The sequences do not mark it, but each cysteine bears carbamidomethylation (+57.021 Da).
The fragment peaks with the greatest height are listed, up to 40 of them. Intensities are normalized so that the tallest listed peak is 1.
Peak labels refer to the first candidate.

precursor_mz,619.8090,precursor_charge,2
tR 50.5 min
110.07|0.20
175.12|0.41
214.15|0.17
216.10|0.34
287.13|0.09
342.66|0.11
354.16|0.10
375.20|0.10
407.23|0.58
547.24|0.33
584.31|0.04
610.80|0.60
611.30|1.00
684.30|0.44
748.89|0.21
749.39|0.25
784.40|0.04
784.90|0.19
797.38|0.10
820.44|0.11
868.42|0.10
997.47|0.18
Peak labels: 175.12 is y1 +R | 375.20 is y3 +AE | 547.24 is y5 +GD | 684.30 is y6 +H | 342.66 is y6 2+ | 797.38 is y7 +L | 868.42 is y8 +A | 997.47 is y9 +E | 749.39 is b7 | 287.13 is y2-NH3 | 354.16 is b3-NH3 | 214.15 is a2 | 610.80 is precursor-H2O 2+ | 611.30 is precursor-NH3 2+ | 110.07 is imm H
Call: QLEALHGDAER (99%)
Modifications: none
Molecular formula: C51H83N17O19
Monoisotopic mass: 1237.6051 Da
Precursor error: -1.3 ppm
Bond coverage: 8 of 10
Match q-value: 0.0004
Species: Pseudomonas putida
Precursor neutral mass: 1237.603 Da
Order not shown by the fragments: Q1-L2, A9-E10

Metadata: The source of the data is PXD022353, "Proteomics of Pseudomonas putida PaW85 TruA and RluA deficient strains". Organism of origin: Pseudomonas putida KT2440. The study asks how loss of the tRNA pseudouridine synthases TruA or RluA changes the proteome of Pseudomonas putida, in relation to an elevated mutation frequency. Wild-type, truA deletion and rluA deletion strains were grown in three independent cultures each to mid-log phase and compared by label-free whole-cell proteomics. The sample: strain: PaW85 (KT2440 isogenic); material: whole cells; genotype: rluA deletion; medium: M9 glucose + casamino acids; time: mid-log phase. The digest was prepared with trypsin. Measurements were performed with LTQ Orbitrap XL as the instrument.